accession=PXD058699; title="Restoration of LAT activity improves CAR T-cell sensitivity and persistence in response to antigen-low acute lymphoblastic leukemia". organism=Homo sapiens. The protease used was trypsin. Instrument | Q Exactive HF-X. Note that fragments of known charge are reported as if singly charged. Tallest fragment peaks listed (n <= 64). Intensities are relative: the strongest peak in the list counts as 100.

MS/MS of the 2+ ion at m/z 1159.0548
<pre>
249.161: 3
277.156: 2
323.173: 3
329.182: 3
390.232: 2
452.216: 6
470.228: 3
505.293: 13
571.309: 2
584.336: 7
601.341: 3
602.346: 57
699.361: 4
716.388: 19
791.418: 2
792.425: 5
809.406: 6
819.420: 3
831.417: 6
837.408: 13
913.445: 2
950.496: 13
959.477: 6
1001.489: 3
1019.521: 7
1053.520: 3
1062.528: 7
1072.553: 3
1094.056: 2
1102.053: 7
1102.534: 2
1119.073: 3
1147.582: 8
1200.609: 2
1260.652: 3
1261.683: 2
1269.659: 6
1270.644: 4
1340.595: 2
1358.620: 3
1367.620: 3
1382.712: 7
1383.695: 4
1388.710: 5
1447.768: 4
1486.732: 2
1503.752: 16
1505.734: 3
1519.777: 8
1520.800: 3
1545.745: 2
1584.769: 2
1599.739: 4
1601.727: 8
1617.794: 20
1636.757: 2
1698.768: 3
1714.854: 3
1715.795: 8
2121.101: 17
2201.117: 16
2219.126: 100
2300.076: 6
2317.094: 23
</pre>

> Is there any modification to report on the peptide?
Yes. Mods: phosphorylation on S9 and a SILAC label on K19.

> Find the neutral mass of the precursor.
With 1.00728 as the proton mass, (m/z − 1.00728) × 2 = 2316.095 Da.

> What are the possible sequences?
LSQLEEHLS(+79.97)QLQDNPPQEK(+4.03)
Probability correct: 99%

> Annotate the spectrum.
internal PPQ: 323.173
b3: 329.182
y3-H2O: 390.232
internal PPQE: 452.216
y4: 505.293
b5: 571.309
y5-H2O: 584.336
y5: 602.346
y6-NH3: 699.361
y6: 716.388
b14-H3PO4++: 809.406
y7: 831.417
b7: 837.408
b8: 950.496
y8: 959.477
b9-H3PO4: 1019.521
y18-H3PO4++: 1053.520
y9: 1072.553
b10-H3PO4: 1147.582
y10: 1200.609
b11-H3PO4: 1260.652
y11: 1367.620
y12-H3PO4: 1382.712
b12-H3PO4: 1388.710
b13-H3PO4: 1503.752
y13-H3PO4: 1519.777
y13-H2O: 1599.739
b13: 1601.727
b14-H3PO4: 1617.794
b15-H3PO4: 1714.854
p: 2317.094

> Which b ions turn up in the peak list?
b3, b5, b7, b8 and b13.

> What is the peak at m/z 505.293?
The signal at m/z 505.293 is annotated y4: the last 4 residues (PQEK), charge 1+.

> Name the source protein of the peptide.
Nuclear mitotic apparatus protein 1 (NUMA1, Q14980), residues 387 to 405.